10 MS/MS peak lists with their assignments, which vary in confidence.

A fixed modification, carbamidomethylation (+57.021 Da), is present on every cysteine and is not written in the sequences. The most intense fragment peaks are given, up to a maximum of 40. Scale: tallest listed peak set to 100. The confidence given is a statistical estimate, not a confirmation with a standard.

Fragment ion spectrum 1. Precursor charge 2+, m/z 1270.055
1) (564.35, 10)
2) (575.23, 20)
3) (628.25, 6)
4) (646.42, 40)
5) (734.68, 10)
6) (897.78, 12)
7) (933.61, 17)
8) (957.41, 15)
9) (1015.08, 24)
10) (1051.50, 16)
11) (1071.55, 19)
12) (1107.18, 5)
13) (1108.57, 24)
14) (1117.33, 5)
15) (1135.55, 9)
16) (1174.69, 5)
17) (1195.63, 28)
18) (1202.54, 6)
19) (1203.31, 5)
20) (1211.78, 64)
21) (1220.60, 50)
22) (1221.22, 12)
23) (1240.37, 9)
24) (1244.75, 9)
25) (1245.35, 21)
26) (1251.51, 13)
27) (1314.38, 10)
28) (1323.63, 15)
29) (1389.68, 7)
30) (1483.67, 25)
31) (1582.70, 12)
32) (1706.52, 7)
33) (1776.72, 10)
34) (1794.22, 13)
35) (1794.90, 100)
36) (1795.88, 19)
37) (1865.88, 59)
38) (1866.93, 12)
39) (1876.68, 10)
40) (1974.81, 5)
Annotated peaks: -
Candidate sequences: unknown

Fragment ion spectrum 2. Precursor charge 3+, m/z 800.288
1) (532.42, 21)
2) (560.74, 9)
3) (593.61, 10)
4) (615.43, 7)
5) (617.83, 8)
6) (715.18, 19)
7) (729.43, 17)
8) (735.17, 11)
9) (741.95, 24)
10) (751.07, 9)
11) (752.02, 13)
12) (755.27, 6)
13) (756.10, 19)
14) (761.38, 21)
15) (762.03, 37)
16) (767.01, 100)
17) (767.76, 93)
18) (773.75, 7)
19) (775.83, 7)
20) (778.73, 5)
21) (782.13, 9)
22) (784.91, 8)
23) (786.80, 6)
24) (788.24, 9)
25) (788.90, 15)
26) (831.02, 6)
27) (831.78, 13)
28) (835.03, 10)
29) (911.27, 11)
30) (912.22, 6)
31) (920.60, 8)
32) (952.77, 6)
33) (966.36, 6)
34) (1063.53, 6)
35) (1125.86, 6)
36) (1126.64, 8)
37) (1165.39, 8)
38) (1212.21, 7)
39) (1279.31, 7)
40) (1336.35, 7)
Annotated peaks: -
Candidate sequences: unidentified

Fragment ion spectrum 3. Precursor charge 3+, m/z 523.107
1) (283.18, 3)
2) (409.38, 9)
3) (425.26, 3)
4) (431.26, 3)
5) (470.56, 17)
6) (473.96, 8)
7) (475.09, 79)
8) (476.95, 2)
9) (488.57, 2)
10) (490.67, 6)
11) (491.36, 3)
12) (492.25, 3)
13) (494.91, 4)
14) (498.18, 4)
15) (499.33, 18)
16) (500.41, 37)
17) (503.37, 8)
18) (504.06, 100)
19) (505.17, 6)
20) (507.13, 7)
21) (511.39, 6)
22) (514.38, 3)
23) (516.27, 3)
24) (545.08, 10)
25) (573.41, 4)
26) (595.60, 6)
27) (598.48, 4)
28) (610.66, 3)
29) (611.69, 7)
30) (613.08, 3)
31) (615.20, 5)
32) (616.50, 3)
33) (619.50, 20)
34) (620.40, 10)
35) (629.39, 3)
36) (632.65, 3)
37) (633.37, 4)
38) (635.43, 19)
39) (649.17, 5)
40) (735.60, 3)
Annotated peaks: -
Candidate sequences: no peptide assigned

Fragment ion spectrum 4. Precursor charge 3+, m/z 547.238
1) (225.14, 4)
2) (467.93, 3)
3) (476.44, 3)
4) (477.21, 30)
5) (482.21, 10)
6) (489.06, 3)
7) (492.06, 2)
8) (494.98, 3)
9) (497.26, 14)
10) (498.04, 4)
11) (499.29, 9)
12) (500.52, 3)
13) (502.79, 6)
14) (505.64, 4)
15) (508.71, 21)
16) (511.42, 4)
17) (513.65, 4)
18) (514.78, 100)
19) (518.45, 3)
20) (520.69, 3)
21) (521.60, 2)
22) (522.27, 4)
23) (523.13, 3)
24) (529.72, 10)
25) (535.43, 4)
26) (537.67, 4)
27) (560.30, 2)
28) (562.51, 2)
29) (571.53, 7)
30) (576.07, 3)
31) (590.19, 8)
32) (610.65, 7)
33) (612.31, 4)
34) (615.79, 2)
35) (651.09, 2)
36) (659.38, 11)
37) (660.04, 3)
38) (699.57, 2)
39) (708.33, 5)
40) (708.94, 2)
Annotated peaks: [(499.29, "y4"), (612.31, "y5"), (477.21, "y8++"), (560.30, "y9++"), (708.33, "y11++"), (225.14, "b2"), (482.21, "y4-NH3"), (511.42, "y9-H3PO4++"), (659.38, "y11-H3PO4++"), (590.19, "b5-H3PO4"), (522.27, "b9-H3PO4++"), (514.78, "precursor-H3PO4+++")]
Candidate sequences:
* SHS(ph)ES(ph)PSRLPINR (0.80)

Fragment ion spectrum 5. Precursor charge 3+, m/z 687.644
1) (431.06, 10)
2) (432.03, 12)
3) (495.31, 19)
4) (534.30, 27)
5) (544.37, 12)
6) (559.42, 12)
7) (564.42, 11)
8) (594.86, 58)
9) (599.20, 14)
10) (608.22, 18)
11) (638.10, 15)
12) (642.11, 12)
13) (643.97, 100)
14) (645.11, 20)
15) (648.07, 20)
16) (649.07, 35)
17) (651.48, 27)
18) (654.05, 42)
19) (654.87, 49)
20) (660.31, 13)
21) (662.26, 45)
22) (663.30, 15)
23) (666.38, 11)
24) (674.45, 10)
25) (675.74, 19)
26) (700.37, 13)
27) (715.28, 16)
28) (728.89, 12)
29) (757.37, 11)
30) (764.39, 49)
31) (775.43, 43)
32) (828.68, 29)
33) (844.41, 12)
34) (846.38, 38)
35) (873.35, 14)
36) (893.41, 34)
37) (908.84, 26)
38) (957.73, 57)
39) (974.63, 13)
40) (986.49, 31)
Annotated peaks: [(534.30, "y4"), (662.26, "y5"), (775.43, "y6"), (846.38, "y7"), (974.63, "y8"), (873.35, "b7"), (986.49, "b8"), (544.37, "b9++"), (608.22, "b10++"), (643.97, "b11++"), (700.37, "b12++"), (764.39, "b13++"), (893.41, "b15++"), (957.73, "b16++"), (757.37, "y6-H2O"), (660.31, "b6-H3PO4"), (495.31, "b9-H3PO4++"), (559.42, "b10-H3PO4++"), (651.48, "b12-H3PO4++"), (844.41, "b15-H3PO4++"), (594.86, "y10++ or b11-H3PO4++"), (654.87, "precursor-H3PO4+++"), (663.30, "y5 M+1")]
Candidate sequences:
* RSYSS(ph)PDITQALQEEEK (0.60)
* RSYS(ph)SPDITQALQEEEK (0.15)
* RS(ph)YSSPDITQALQEEEK (0.15)

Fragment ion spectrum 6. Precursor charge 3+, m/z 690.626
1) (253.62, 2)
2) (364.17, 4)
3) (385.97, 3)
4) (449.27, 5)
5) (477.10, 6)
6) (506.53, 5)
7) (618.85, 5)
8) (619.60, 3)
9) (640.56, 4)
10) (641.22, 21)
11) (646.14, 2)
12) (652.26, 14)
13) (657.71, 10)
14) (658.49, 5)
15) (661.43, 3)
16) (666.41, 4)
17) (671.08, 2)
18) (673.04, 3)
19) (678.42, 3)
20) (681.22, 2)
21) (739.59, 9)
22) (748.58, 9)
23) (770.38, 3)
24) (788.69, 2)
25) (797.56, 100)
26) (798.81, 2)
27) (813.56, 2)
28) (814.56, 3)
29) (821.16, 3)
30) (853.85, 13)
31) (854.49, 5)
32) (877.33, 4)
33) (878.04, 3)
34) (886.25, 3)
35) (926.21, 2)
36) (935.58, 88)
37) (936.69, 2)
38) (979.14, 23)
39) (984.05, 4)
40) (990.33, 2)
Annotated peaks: [(770.38, "y6"), (797.56, "y13++"), (853.85, "y14++"), (935.58, "y15++"), (979.14, "y16++"), (364.17, "b3"), (477.10, "b4"), (449.27, "a4"), (748.58, "y13-H3PO4++ or y12++")]
Candidate sequences:
* ISYIPDEEVSS(ph)PS(ph)PPHR (0.75)
* ISYIPDEEVS(ph)SPS(ph)PPHR (0.20)

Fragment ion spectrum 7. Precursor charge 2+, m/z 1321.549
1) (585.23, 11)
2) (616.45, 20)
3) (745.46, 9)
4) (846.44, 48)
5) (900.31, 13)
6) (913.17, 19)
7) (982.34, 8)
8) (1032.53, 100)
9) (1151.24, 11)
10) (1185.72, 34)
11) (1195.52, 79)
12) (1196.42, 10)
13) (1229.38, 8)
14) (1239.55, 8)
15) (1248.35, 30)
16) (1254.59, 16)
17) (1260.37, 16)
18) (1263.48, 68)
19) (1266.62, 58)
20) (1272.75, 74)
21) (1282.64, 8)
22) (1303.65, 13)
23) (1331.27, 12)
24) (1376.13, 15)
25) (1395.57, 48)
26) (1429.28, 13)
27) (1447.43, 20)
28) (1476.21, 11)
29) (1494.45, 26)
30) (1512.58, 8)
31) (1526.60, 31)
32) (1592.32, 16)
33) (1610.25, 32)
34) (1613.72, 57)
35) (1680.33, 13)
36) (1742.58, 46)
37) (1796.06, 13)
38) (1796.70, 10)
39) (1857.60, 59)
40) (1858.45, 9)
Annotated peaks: [(616.45, "y5"), (745.46, "y6"), (846.44, "y7"), (1032.53, "y8"), (1195.52, "y9"), (1266.62, "y10"), (1395.57, "y11"), (1526.60, "y12"), (1613.72, "y13"), (1742.58, "y14"), (1857.60, "y15"), (1151.24, "y19++"), (585.23, "b5"), (900.31, "b8"), (1447.43, "b13"), (1610.25, "b14"), (1796.70, "b15"), (1185.72, "y20-H3PO4++"), (1229.38, "b11-H2O"), (1429.28, "b13-H2O"), (1512.58, "b14-H3PO4"), (1592.32, "b14-H2O"), (1272.75, "precursor-H3PO4++"), (1196.42, "y9 M+1"), (1858.45, "y15 M+1")]
Candidate sequences:
* SSS(ph)QDSLDESMEAYWTELENIK (0.55)
* SS(ph)SQDSLDESMEAYWTELENIK (0.25)
* SSSQDS(ph)LDESMEAYWTELENIK (0.10)
* S(ph)SSQDSLDESMEAYWTELENIK (0.10)

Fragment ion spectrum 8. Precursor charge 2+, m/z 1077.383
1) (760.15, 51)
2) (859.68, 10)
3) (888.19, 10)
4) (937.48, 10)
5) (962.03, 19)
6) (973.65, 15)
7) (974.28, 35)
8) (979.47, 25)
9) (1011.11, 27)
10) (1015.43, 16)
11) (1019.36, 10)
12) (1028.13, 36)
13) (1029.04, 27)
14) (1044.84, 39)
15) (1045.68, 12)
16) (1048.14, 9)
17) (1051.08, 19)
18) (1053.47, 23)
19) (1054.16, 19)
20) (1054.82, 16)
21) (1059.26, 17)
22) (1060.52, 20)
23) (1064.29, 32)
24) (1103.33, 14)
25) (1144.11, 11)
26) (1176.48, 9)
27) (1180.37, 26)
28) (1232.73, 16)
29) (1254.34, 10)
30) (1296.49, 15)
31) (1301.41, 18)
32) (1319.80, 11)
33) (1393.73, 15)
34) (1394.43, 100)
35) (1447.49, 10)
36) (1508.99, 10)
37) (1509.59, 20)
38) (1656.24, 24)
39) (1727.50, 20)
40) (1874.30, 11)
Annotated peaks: [(760.15, "y6"), (974.28, "y8"), (1103.33, "y9"), (1051.08, "b8"), (1180.37, "b9"), (1394.43, "b11"), (1509.59, "b12"), (1656.24, "b13"), (1727.50, "b14"), (1874.30, "b15"), (1296.49, "b11-H3PO4"), (1028.13, "precursor-H3PO4++")]
Candidate sequences:
* YFAES(ph)DEEEDVDFAM(ox)FN (0.75)
* Y(ph)FAESDEEEDVDFAM(ox)FN (0.25)

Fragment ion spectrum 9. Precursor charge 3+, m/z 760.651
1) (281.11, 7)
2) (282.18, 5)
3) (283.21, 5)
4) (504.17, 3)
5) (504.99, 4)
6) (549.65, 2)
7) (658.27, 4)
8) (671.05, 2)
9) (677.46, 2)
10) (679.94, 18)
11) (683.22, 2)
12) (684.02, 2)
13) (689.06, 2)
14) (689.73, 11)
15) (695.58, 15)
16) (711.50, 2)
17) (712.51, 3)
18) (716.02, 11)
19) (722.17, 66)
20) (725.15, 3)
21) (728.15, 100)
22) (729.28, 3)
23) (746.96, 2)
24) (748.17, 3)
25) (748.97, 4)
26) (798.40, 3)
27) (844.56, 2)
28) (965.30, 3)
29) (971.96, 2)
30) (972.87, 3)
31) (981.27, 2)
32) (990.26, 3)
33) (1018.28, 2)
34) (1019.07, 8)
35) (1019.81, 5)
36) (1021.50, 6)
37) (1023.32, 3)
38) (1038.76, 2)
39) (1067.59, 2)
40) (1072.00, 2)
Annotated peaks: [(844.56, "y8"), (549.65, "y10++"), (1021.50, "y19++"), (1072.00, "y20++"), (1067.59, "b20++"), (798.40, "b16-H3PO4++"), (990.26, "b19-H3PO4++"), (728.15, "precursor-H3PO4+++")]
Candidate sequences:
* HTFS(ph)GVASVESSS(ph)GEAFHVGK (0.10)
* HTFS(ph)GVASVESS(ph)SGEAFHVGK (0.10)
* HTFSGVAS(ph)VESSS(ph)GEAFHVGK (0.10)
* HTFSGVASVES(ph)SS(ph)GEAFHVGK (0.10)

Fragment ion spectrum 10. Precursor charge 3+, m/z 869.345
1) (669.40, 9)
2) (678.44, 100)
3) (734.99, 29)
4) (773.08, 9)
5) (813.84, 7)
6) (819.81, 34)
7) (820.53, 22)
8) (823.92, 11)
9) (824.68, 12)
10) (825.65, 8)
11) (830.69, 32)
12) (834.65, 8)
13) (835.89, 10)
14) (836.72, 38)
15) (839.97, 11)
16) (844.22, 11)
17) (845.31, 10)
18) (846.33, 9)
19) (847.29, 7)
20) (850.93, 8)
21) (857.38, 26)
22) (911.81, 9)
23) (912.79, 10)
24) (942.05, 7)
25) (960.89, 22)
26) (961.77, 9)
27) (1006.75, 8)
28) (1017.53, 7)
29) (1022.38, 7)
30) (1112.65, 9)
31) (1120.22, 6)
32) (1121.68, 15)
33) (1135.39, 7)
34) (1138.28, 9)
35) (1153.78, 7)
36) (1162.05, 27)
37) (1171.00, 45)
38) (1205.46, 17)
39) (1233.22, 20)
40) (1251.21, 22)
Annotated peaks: [(678.44, "y13++"), (734.99, "y14++"), (813.84, "y16++"), (857.38, "y17++"), (1138.28, "b10"), (1251.21, "b11"), (1171.00, "b22++"), (1120.22, "b10-H2O"), (1233.22, "b11-H2O"), (834.65, "b16-H2O++"), (942.05, "b19-H3PO4++"), (1205.46, "b23-H2O++"), (669.40, "b13-H3PO4++ or y13-H2O++"), (1121.68, "b21++ or b22-H3PO4++"), (836.72, "precursor-H3PO4+++")]
Candidate sequences:
* TLS(ph)QS(ph)SESGTLPSGPPGHTMEVSC (0.20)
* TLS(ph)QSS(ph)ESGTLPSGPPGHTMEVSC (0.20)
* TLSQS(ph)S(ph)ESGTLPSGPPGHTMEVSC (0.15)
* TLS(ph)QSSES(ph)GTLPSGPPGHTMEVSC (0.05)

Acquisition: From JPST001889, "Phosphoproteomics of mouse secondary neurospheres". The origin of the sample is Mus musculus. The digestion used trypsin. The spectra were recorded on LTQ Orbitrap. Fragment m/z values are accurate only to about 0.5.